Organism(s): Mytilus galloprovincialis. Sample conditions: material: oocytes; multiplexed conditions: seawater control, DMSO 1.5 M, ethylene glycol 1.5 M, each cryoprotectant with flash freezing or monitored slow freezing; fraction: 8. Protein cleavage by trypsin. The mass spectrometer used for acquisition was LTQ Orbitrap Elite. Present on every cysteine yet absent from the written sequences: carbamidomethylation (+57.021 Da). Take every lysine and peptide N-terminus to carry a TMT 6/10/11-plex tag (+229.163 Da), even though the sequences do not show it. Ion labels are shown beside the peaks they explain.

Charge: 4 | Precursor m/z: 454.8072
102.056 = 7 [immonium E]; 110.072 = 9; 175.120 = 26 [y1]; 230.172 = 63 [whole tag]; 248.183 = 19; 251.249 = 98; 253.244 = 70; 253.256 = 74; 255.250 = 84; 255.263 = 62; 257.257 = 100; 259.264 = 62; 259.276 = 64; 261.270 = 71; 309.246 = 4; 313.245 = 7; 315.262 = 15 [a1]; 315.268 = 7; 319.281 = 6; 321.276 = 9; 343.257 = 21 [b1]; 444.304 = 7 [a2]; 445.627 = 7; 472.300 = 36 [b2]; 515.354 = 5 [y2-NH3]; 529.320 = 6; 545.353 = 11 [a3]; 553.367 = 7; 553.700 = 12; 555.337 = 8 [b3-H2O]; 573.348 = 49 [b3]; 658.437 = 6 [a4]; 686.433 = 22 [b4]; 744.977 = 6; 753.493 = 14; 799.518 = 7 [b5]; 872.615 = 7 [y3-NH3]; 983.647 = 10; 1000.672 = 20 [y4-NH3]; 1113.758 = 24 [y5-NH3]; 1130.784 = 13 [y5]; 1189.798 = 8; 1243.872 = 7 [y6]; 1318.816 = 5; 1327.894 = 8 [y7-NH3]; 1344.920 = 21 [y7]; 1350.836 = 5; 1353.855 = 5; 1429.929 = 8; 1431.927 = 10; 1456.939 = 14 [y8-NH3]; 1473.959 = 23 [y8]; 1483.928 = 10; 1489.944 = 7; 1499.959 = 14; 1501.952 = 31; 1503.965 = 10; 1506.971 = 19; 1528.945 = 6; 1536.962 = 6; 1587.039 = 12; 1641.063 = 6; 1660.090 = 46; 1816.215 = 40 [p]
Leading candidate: LETLLQKKR
Probability: 99%
Other contenders: none found
Chemical formula: C74[13C]12H153N18[15N]3O20 | Calculated mass: 1815.1914 Da | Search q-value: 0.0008